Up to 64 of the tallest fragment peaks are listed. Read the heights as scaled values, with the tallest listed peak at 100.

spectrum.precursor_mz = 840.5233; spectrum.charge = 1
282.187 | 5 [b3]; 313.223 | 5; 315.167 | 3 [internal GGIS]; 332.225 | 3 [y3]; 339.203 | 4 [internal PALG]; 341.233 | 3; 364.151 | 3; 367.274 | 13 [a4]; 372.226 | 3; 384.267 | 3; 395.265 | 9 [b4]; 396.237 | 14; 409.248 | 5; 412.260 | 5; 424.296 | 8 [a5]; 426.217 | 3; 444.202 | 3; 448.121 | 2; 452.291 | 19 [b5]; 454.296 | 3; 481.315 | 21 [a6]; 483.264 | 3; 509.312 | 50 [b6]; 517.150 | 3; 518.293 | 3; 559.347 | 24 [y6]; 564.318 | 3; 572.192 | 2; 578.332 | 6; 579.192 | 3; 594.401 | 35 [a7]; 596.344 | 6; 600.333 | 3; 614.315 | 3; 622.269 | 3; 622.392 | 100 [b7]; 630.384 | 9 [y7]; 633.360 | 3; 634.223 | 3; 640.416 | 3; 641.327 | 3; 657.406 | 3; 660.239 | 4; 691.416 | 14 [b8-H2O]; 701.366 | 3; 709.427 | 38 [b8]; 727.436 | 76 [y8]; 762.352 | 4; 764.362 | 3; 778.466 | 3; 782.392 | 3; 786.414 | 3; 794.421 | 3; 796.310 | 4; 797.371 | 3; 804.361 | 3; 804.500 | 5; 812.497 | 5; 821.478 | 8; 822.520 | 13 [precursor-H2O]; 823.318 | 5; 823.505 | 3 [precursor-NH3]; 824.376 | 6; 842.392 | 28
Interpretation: IPALGGISL (prob. 95%)
Elemental formula: C39H69N9O11
Mass error: +5.2 ppm
Explained intensity: 69%
Bond coverage: 8 of 8
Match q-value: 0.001
Protein match: CXXC-type zinc finger protein 4 (CXXC4, Q9H2H0)
Residues: 70-78
Protein's organism: Homo sapiens
Precursor neutral mass: 839.516 Da
Order taken from the database: none

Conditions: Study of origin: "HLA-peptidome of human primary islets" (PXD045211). The sample originates from Homo sapiens. Sample details: material: pancreatic islets; clinical group: non-diabetic donor; treatment: none (untreated); extract: HLA class I-bound peptides (W6/32 immunoprecipitation). No protease was used to prepare these peptides. For these measurements the instrument was timsTOF SCP.